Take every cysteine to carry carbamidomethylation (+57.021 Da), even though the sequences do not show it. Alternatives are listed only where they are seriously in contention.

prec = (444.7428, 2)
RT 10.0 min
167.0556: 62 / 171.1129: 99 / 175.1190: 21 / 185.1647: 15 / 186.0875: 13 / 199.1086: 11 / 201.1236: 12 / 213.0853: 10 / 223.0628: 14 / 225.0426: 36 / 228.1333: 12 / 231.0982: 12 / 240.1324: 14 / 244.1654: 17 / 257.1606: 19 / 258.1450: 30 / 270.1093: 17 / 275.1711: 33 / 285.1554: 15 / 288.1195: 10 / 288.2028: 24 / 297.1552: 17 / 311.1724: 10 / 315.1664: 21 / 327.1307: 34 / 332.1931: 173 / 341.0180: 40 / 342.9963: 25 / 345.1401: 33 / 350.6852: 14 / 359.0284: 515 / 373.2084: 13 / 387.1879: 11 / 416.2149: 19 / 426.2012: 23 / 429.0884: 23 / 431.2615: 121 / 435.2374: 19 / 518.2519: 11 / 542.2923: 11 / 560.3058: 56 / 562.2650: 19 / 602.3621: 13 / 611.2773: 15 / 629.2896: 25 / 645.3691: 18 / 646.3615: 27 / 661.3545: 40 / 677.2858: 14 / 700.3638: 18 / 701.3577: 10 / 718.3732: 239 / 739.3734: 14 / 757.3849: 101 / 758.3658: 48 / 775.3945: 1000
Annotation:
275.1711: y2
332.1931: y3
431.2615: y4
560.3058: y5
661.3545: y6
718.3732: y7
775.3945: y8
171.1129: b2
228.1333: b3
257.1606: y2-H2O
258.1450: y2-NH3
315.1664: y3-NH3
542.2923: y5-H2O
700.3638: y7-H2O
350.6852: y7-H2O^2
757.3849: y8-H2O
758.3658: y8-NH3
311.1724: b4-H2O
186.0875: internal GQ
213.0853: internal TE-H2O
231.0982: internal TE
270.1093: internal GTE-H2O
285.1554: internal VGQ
288.1195: internal GTE
345.1401: internal GGTE
387.1879: internal GTEV
Peptide: IGGTEVGQK
Probability correct: 0.99
Modified residues: none | Theoretical neutral mass: 887.4712 Da | Precursor error: -0.2 ppm | Bond coverage: 7 of 8 | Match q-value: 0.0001 | From protein: TOM1-like protein 2 (LOC107817777, A0A1S4CDB0) | Protein positions: 19-27 | Observed mass: 887.471 Da | Residues whose order the peaks leave open: Q8-K9

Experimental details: In terms of species, the sample is from Nicotiana benthamiana. Recorded for this sample: material: leaf; treatment: biotin labelling; extract: streptavidin enrichment of biotinylated proteins. The peptides come from proteins digested with trypsin. Acquired on Q Exactive with HCD.